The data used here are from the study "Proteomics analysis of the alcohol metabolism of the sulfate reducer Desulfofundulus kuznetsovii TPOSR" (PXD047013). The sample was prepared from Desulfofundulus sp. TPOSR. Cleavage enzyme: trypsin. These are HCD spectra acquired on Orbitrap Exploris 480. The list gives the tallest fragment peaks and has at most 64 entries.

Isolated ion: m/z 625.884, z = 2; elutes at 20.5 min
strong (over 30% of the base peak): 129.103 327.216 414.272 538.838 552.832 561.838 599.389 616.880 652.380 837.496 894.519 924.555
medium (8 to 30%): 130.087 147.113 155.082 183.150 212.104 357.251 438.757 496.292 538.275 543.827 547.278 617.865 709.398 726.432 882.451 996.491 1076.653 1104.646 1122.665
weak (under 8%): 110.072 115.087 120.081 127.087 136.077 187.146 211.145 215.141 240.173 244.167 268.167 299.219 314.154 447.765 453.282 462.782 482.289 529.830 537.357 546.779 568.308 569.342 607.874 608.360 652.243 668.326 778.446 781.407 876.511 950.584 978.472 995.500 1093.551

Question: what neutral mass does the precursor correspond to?
(m/z − 1.00728) × 2 = 1249.753 Da.

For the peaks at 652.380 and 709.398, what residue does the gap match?
The observed gap, 57.018, agrees with the residue mass of glycine (G), 57.021.

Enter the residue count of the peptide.
Length: 12 residues.

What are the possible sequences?
1) LGRPLDGKGPIK (99%)

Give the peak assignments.
y1 +K	147.113
y3 +PI	357.251
y4 +G	414.272
y6 +GK	599.389
y9 +PLD	924.555
y9(2+)	462.782
y11(2+) +GR	569.342
b3 +LGR	327.216
b5 +PL	537.357
b6 +D	652.380
b7 +G	709.398
b8 +K	837.496
b9 +G	894.519
b9(2+)	447.765
b10(2+) +P	496.292
b11 +I	1104.646
b11(2+)	552.832
y1-H2O	129.103
y1-NH3	130.087
b9-H2O	876.511
b9-H2O(2+)	438.757
b11-H2O(2+)	543.827
a3	299.219
p-H2O(2+)	616.880
int. GP-CO	127.087
int. GP	155.082
int. PL-CO	183.150
int. PL	211.145
int. GPI	268.167
int. PLDGKG	568.308